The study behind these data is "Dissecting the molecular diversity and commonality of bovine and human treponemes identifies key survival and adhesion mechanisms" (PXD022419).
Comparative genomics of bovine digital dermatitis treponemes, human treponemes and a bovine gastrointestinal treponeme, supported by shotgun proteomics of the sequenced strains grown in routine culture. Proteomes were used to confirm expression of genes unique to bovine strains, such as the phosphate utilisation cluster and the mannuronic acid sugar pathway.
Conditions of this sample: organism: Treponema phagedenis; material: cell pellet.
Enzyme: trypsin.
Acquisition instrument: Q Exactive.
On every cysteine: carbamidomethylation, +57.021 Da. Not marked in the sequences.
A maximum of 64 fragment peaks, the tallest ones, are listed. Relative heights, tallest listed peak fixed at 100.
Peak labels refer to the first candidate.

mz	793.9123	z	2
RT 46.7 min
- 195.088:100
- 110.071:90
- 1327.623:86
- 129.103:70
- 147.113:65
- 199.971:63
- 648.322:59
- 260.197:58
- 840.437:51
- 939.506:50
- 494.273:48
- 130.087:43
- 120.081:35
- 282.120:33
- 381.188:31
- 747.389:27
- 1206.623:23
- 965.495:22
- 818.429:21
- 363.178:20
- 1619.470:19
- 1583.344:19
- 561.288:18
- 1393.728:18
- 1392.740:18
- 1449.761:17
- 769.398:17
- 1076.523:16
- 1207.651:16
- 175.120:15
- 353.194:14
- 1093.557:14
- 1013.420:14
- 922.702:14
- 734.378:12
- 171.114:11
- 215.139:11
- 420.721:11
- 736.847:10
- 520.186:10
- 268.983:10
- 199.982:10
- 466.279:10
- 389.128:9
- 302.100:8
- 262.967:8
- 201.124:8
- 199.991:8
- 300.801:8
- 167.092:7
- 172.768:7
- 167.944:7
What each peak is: 147.113 is y1 +K, 260.197 is y2 +I, 561.288 is y5 +GED, 648.322 is y6 +S, 747.389 is y7 +V, 818.429 is y8 +A, 965.495 is y9 +F, 1093.557 is y10 +Q, 1392.740 is y13 +SVI, 1449.761 is y14 +G, 195.088 is b2 +HG, 282.120 is b3 +S, 381.188 is b4 +V, 494.273 is b5 +I, 769.398 is b7 +QF, 840.437 is b8 +A, 420.721 is b8++, 939.506 is b9 +V, 1327.623 is b13, 129.103 is y1-H2O, 130.087 is y1-NH3, 1076.523 is y10-NH3, 363.178 is b4-H2O, 167.092 is a2, 353.194 is a4, 466.279 is a5, 171.114 is int(AV), 302.100 is int(GED), 389.128 is int(SGED), 110.071 is imm(H), 120.081 is imm(F)
Call: HGSVIQFAVSGEDIK
Conf.: very high, 99%
Monoisotopic mass: 1585.8100 Da; Precursor error: +0.0 ppm; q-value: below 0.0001; Observed mass: 1585.810 Da; Stretches of unproven order: G11-D13